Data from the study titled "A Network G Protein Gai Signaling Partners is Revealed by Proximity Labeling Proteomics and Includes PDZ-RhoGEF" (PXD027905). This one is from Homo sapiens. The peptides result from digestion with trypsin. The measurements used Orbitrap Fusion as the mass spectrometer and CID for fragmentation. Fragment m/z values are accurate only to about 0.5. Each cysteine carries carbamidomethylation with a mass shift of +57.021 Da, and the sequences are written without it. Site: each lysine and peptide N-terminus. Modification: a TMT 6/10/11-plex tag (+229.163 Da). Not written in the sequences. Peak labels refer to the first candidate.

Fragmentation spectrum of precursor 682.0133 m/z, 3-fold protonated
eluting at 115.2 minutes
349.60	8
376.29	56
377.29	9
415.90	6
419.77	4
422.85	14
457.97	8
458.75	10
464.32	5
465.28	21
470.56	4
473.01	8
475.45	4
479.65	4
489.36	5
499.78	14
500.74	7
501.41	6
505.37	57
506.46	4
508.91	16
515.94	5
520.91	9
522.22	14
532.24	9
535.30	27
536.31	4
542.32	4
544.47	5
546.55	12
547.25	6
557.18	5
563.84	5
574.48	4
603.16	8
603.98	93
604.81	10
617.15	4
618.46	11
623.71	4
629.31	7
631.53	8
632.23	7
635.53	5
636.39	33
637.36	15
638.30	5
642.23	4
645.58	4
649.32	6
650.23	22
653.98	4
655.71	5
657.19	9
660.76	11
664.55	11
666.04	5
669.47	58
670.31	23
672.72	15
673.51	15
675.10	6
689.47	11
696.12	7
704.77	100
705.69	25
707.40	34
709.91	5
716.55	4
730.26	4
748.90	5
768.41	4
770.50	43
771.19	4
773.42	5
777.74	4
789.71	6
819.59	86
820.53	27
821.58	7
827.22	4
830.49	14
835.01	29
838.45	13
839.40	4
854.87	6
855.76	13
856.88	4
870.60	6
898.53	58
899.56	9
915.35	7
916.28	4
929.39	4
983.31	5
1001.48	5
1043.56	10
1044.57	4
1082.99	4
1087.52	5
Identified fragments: b12²⁺ 704.77 | b10²⁺ 603.98 | b11²⁺ 669.47 | y2 505.37 | y1 376.29 | b13²⁺ 770.50 | y4 707.40 | y3 636.39 | b14²⁺ 835.01 | y3 iso1 637.36 | b7²⁺ 422.85 | b9²⁺ 522.22 | y5 838.45 | y4-H2O 689.47 | y3-H2O 618.46 | b9 1043.56 | y1 iso1 377.29 | b8 915.35 | b6 773.42 | y6 1001.48 | y5 iso1 839.40 | b8 iso1 916.28 | b9 iso1 1044.57 | y2 iso1 506.46
Best match: GTDAAQAAQYMAMEK
Reliability: 0.99
Precursor mass error: +0.5 ppm; Explained intensity: 46%; Cleavages seen: 9 of 14; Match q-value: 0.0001; Protein: Sickle tail protein homolog (KIAA1217, Q5T5P2); Taxon: Homo sapiens